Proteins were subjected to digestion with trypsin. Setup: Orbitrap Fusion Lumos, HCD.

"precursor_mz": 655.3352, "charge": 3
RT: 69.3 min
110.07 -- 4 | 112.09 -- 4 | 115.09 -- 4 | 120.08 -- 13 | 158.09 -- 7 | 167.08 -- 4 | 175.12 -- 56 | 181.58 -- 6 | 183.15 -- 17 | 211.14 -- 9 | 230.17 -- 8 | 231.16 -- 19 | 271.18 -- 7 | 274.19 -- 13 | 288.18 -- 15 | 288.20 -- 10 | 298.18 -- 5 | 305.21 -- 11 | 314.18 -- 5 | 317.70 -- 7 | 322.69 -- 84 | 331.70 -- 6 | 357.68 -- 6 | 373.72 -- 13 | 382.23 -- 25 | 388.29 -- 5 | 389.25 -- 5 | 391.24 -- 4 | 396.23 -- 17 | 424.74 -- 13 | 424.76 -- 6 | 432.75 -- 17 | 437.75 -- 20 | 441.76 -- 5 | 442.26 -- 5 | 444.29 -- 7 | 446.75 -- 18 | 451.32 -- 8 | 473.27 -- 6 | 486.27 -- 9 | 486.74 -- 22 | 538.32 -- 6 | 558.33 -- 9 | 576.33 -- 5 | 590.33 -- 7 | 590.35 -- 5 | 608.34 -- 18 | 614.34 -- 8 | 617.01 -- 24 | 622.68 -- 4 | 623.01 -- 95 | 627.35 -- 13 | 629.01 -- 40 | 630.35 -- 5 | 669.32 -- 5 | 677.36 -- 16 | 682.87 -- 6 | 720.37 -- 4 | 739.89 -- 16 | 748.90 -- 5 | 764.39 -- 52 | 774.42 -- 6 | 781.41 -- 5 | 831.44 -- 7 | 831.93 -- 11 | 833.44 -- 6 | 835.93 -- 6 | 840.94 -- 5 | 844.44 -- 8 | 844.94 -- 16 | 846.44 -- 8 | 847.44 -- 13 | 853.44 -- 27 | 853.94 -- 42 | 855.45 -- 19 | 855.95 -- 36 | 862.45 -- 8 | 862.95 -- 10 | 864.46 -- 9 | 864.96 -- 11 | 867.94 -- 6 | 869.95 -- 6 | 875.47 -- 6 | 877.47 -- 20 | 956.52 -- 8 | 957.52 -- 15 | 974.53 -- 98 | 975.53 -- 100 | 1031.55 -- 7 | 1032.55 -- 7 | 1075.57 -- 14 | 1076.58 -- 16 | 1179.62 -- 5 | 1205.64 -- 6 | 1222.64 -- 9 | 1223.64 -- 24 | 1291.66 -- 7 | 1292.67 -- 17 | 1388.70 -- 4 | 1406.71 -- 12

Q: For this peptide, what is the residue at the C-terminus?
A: Residue: arginine (R).

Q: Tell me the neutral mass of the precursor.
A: 1962.984 Da, where the mass equals 3 times (m/z − 1.00728).

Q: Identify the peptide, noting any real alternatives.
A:
1. [TMTpro]-RNS[Phospho]FTPLSSSNTIR | confident, 99%

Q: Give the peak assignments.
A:
* 175.12 = y1 +R
* 288.20 = y2 +I
* 389.25 = y3 +T
* 590.33 = y5 +SN
* 677.36 = y6 +S
* 764.39 = y7 +S
* 877.47 = y8 +L
* 974.53 = y9 +P
* 1075.57 = y10 +T
* 1222.64 = y11 +F
* 231.16 = b1 2+ +[TMTpro]-R
* 288.18 = b2 2+ +N
* 158.09 = y1-NH3
* 271.18 = y2-NH3
* 486.27 = y4-NH3
* 956.52 = y9-H2O
* 1291.66 = y12-H3PO4
* 558.33 = b2-NH3
* 322.69 = b3-H3PO4 2+
* 396.23 = b4-H3PO4 2+
* 446.75 = b5-H3PO4 2+
* 486.74 = b5-H2O 2+
* 622.68 = p-H3PO4 3+
* 298.18 = int(PLS)
* 112.09 = immonium R-NH3
* 120.08 = immonium F
* 305.21 = whole tag
* 975.53 = y9 13C
* 1076.58 = y10 13C